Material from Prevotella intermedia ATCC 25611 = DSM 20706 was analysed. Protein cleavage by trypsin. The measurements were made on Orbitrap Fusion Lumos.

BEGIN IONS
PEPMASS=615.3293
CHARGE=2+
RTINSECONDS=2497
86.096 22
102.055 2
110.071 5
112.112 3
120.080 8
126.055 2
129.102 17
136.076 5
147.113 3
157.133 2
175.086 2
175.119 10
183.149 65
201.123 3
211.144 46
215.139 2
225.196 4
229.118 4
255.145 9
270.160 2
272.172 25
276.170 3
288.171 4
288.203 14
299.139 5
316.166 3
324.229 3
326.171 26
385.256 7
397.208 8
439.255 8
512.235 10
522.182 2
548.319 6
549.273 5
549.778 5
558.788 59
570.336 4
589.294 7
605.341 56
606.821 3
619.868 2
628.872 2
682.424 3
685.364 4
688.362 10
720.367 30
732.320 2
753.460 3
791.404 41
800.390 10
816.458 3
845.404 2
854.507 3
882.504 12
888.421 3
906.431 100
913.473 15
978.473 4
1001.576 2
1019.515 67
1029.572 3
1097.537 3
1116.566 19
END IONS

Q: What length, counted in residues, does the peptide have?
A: 11 amino acid residues.

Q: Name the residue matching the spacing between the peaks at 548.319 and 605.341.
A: Measured gap 57.022 versus residue mass 57.021: a match to glycine (G).

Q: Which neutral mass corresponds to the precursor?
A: 1228.644 Da [(m/z − 1.00728) × 2].

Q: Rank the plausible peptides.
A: LPLDADGYIPR
Confidence: near certain, 99%

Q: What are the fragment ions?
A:
86.096 → L/I immonium
136.076 → Y immonium
175.119 → y1
183.149 → a2
201.123 → internal LD-CO
211.144 → b2
229.118 → internal LD
255.145 → y2-NH3
272.172 → y2
324.229 → b3
326.171 → internal PLD
385.256 → y3
397.208 → internal PLDA
439.255 → b4
512.235 → internal PLDAD
548.319 → y4
549.778 → y10-H2O²⁺
558.788 → y10²⁺
605.341 → y5
606.821 → precursor-NH3²⁺
720.367 → y6
791.404 → y7
845.404 → b8
888.421 → y8-H2O
906.431 → y8
1019.515 → y9
1116.566 → y10

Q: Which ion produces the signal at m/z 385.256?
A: At m/z 385.256: y3, corresponding to the last 3 residues (IPR), charge 1+.

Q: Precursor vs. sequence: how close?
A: theoretical_mz=615.3299; error=-0.9 ppm.